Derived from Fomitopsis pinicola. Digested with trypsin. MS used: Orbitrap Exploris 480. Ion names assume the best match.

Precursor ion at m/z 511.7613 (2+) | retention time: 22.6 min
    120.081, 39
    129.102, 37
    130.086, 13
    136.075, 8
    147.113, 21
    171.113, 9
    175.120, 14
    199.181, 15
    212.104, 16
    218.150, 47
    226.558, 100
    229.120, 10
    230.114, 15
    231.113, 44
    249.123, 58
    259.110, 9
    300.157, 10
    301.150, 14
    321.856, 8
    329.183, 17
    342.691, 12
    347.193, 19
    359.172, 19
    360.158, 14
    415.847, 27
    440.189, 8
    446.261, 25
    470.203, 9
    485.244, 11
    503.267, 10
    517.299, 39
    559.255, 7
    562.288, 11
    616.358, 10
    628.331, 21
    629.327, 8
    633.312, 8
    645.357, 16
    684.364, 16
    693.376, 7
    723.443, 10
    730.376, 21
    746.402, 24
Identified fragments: 147.113 y1 +K, 218.150 y2 +A, 347.193 y3 +E, 446.261 y4 +V, 517.299 y5 +A, 645.357 y6 +Q, 746.402 y7 +T, 129.102 y1-H2O, 130.086 y1-NH3, 329.183 y3-H2O, 628.331 y6-NH3, 259.110 b2-H2O, 360.158 b3-H2O, 559.255 b5-H2O, 249.123 a2, 171.113 internal AV, 212.104 internal TQ-H2O, 229.120 internal VE, 230.114 internal TQ, 300.157 internal AVE, 301.150 internal TQA, 120.081 immonium F
Ranking: {"EFTQAVEAK": 0.99}
PTMs: none
Molecular formula: C45H71N11O16
Calculated monoisotopic mass: 1021.5080 Da
Matched intensity: 56%
Backbone bonds with an ion: 7 of 8
Measured neutral mass: 1021.508 Da
Order taken from the database: E1-F2